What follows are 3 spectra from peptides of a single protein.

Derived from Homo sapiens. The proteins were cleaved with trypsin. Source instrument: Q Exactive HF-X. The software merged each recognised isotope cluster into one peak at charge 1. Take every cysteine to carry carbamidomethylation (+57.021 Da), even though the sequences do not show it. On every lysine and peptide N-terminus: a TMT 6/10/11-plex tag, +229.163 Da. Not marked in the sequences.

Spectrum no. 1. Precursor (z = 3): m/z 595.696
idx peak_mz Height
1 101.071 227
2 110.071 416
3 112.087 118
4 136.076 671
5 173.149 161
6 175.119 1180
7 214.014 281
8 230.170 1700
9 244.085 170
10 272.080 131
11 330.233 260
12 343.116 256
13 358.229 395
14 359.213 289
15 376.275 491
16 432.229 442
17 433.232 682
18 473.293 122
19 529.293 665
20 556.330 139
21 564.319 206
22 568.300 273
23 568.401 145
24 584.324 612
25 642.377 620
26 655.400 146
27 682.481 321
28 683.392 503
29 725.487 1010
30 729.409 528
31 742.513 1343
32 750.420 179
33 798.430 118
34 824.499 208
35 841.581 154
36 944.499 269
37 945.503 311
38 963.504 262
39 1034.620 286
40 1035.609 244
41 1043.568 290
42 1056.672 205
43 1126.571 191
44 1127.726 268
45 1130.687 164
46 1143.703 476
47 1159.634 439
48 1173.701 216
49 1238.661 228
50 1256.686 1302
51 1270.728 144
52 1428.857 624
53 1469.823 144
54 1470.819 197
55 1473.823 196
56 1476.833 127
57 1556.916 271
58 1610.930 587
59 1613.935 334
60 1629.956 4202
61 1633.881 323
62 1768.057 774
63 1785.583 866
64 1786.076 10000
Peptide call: QGNLSSQVPLKR 99%
Annotation: {"whole tag": 230.170, "y4": 742.513, "y1": 175.119, "y4-NH3": 725.487, "b3": 529.293, "b4": 642.377, "b5": 729.409, "y8": 1143.703, "b1": 358.229, "b7 iso1": 945.503, "b8": 1043.568, "b7": 944.499, "a1": 330.233, "imm Q": 101.071, "y7": 1056.672, "y5": 841.581, "b6-H2O": 798.430, "imm R-NH3": 112.087}

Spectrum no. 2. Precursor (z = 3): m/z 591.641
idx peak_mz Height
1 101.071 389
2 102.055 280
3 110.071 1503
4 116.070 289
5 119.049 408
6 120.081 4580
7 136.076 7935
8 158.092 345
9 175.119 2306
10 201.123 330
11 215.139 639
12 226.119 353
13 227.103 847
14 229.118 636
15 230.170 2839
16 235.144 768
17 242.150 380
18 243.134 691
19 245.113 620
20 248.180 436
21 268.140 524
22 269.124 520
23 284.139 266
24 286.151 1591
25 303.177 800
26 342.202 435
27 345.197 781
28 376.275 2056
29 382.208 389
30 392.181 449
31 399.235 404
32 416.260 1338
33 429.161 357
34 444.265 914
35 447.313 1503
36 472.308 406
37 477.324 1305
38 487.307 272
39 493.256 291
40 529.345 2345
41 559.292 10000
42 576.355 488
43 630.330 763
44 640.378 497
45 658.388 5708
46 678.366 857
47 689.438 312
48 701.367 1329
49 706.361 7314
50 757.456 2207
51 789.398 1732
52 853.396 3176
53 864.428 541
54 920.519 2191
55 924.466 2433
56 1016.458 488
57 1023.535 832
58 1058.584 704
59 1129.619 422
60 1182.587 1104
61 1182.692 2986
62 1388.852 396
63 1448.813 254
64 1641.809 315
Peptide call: DVDFM[Oxidation]YVELIQR 99%
Annotation: {"b3": 559.292, "imm Y": 136.076, "b4": 706.361, "y5": 658.388, "imm F": 120.081, "b5": 853.396, "whole tag": 230.170, "y4": 529.345, "y1": 175.119, "y6": 757.456, "y7": 920.519, "b5-CH4SO": 789.398, "y2-NH3": 286.151, "y3": 416.260, "b2": 444.265, "a4": 678.366, "y2": 303.177, "b1": 345.197, "internal EL": 243.134, "internal EL-CO": 215.139, "internal VE": 229.118, "y5-H2O": 640.378, "b6": 1016.458, "internal YVE": 392.181, "internal VEL": 342.202, "y3-NH3": 399.235, "imm Q": 101.071, "internal IQ": 242.150, "y1-NH3": 158.092, "internal VE-CO": 201.123, "imm E": 102.055}

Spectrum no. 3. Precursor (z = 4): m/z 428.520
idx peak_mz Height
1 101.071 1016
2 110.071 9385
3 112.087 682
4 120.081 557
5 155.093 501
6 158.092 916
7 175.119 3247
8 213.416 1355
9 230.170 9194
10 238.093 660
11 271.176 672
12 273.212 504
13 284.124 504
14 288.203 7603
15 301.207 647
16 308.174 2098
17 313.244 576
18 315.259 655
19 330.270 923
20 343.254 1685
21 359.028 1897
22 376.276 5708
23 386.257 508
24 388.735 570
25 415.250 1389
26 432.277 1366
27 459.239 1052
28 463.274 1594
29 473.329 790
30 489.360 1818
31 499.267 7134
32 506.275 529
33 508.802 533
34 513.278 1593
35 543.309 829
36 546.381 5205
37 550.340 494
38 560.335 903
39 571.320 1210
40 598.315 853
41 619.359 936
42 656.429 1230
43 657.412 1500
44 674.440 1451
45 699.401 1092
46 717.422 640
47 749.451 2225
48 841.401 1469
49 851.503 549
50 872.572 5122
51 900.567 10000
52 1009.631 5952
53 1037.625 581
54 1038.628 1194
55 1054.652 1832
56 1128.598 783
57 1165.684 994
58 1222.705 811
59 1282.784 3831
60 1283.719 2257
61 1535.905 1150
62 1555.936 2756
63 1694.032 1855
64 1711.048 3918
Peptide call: ANQKHQGLK 99%
Annotation: {"b4": 900.567, "imm H": 110.071, "whole tag": 230.170, "a5": 1009.631, "y1": 376.276, "y3": 546.381, "a4": 872.572, "precursor": 1711.048, "y2": 489.360, "y4-NH3": 657.412, "y4": 674.440, "b2": 415.250, "y4-H2O": 656.429, "imm Q": 101.071, "b6": 1165.684, "b3": 543.309, "b7": 1222.705, "b1": 301.207, "b5": 1037.625, "a1": 273.212}

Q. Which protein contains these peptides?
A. DNA-dependent protein kinase catalytic subunit (PRKDC, P78527).